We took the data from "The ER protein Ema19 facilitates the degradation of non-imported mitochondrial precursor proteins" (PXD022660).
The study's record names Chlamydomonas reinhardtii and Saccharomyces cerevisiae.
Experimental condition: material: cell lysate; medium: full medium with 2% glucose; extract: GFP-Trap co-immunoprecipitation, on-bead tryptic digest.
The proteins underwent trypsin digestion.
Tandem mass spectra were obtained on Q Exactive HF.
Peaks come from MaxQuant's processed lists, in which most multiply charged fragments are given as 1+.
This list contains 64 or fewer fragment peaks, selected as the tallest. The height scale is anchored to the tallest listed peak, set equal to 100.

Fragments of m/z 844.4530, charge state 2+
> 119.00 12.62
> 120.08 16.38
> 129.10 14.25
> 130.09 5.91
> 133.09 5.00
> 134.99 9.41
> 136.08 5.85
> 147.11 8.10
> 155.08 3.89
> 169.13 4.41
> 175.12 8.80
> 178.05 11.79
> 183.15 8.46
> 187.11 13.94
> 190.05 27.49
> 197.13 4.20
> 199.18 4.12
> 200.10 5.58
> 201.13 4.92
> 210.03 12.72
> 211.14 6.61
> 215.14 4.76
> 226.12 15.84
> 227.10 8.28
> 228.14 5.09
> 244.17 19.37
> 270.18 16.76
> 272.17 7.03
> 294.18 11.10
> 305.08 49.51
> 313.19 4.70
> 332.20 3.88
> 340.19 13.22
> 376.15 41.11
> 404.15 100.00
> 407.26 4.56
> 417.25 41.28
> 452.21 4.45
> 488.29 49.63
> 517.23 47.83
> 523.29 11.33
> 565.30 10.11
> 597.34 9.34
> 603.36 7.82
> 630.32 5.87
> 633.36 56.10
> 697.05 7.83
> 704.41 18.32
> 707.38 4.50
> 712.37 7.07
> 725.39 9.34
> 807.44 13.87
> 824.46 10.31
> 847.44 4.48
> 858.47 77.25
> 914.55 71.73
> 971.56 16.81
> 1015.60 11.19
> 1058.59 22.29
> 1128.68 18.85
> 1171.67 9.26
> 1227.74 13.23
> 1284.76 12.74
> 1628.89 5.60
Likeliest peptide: (ac)-M(ox)DVLLSLPQPELFK, 99%
PTMs: acetylation on the N-terminus and oxidation on M1
Chemical formula: C78H126N16O23S
Theoretical neutral mass: 1686.8902 Da
Bond coverage: 11 of 13
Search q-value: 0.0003
Measured neutral mass: 1686.891 Da
Residues the ladder does not order: P8-Q9, P10-E11
Fragment annotation:
* 147.11 = y1
* 294.18 = y2
* 407.26 = y3
* 633.36 = y5
* 858.47 = y7
* 971.56 = y8
* 1058.59 = y9
* 1171.67 = y10
* 1284.76 = y11
* 190.05 = b1
* 305.08 = b2
* 404.15 = b3
* 517.23 = b4
* 630.32 = b5
* 129.10 = y1-H2O
* 130.09 = y1-NH3
* 376.15 = a3
* 183.15 = internal-LP-CO
* 201.13 = internal-LS
* 211.14 = internal-LP
* 226.12 = internal-PQ
* 227.10 = internal-PE
* 340.19 = internal-PEL
* 452.21 = internal-PQPE
* 565.30 = internal-PQPEL
* 712.37 = internal-PQPELF
* 120.08 = imm F